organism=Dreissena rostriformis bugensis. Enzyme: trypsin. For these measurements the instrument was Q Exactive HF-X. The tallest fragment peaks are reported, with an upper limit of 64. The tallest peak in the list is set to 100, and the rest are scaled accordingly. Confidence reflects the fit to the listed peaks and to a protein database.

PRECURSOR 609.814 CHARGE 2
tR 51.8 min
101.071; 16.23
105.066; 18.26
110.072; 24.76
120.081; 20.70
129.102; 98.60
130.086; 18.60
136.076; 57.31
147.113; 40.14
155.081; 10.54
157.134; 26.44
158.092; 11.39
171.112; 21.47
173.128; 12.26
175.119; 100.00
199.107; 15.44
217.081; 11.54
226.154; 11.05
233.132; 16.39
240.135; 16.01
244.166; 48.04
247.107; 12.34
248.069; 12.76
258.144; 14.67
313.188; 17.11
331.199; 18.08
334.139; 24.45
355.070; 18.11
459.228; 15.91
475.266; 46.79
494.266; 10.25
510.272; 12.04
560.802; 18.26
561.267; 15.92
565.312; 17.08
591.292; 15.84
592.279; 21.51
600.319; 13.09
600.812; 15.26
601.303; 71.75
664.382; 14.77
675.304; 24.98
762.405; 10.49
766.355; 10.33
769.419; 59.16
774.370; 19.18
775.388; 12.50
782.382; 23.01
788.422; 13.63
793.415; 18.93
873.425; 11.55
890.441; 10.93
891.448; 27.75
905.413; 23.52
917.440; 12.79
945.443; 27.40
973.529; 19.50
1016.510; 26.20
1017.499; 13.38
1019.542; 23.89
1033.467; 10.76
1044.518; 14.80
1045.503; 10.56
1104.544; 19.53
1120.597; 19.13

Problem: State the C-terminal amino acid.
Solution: The residue is arginine (R).

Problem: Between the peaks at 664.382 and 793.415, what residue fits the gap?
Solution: The gap comes to 129.033. The residue that fits is glutamate (E), residue mass 129.043.

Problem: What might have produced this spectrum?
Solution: PGDREVAGYVR
P(correct): 99%

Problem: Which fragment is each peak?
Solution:
imm(Y): 136.076
b2: 155.081
y1-NH3: 158.092
y1: 175.119
y8^2+: 475.266
y4: 494.266
y5: 565.312
parent-H2O^2+: 600.812
parent-NH3^2+: 601.303
y6: 664.382
b8: 782.382
y7: 793.415
b9: 945.443
b10: 1044.518
y10-NH3: 1104.544

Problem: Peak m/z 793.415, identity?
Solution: What appears at m/z 793.415 is y7, namely the last 7 residues (EVAGYVR), charge 1+.